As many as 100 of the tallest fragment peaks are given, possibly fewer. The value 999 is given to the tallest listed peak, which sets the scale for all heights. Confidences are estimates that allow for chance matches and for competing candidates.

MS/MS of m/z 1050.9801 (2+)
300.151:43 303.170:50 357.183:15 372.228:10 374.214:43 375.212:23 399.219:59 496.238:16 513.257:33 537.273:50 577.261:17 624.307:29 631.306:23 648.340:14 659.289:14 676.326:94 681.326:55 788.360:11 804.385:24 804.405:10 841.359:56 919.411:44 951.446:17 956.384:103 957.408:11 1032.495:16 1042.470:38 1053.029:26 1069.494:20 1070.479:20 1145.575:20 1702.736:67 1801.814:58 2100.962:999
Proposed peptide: AEVVNYQDLLDC[Carbamidomethyl]GSYAGAR [confident]
Modified residues: carbamidomethylation on C12; Formula: C89H137N25O32S; Mass error: -6.0 ppm; Backbone bonds with an ion: 13 of 18; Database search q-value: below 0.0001
Matched peaks: 300.15 [b3] | 357.18 [y4-NH3] | 374.21 [y4] | 399.22 [b4] | 496.24 [b5-NH3] | 513.26 [b5] | 537.27 [y5] | 624.31 [y6] | 676.33 [b6] | 681.33 [y7] | 804.39 [b7] | 841.36 [y8] | 919.41 [b8] | 956.38 [y9] | 1032.50 [b9] | 1042.47 [precursor-NH3++] | 1145.58 [b10] | 1702.74 [y15] | 1801.81 [y16] | 2100.96 [precursor]

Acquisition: Enzymatic digestion was performed using trypsin.